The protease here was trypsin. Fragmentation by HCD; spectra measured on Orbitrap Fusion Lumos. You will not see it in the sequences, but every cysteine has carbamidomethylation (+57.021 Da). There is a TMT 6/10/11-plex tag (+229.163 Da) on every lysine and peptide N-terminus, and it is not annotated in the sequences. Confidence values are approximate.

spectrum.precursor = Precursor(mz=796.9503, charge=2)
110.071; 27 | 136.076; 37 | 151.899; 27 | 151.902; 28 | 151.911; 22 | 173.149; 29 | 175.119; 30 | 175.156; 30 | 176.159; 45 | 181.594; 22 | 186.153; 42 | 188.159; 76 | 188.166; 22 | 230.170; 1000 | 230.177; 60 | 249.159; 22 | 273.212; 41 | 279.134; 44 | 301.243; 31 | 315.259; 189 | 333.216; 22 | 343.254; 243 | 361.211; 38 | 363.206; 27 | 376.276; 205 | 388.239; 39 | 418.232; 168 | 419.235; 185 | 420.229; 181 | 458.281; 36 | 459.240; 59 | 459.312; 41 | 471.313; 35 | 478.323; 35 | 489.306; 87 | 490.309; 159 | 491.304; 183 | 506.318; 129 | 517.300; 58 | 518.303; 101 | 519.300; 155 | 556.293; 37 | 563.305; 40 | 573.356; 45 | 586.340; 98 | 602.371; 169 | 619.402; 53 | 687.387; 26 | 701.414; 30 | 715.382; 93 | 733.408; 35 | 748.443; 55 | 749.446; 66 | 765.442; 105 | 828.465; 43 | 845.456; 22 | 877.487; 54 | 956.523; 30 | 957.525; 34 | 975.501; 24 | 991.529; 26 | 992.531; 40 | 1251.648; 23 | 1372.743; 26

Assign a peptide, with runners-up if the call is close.
IYLEENPEK
ID confidence: 0.99

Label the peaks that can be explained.
intact tag 230.170
b1 343.254
y1 376.276
a1 315.259
y3 602.371
b2 506.318
b4 748.443
b5 877.487
b3 619.402
imm(Y) 136.076
a2 478.323
b6 991.529
y5 845.456

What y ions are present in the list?
y1, y3 and y5.

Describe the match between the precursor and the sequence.
Calc. m/z 796.9504, error -0.2 ppm.

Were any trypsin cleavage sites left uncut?
Zero missed sites.

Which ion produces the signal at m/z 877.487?
m/z: 877.487 | Ion: b5 | Description: the first 5 residues (IYLEE), charge 1+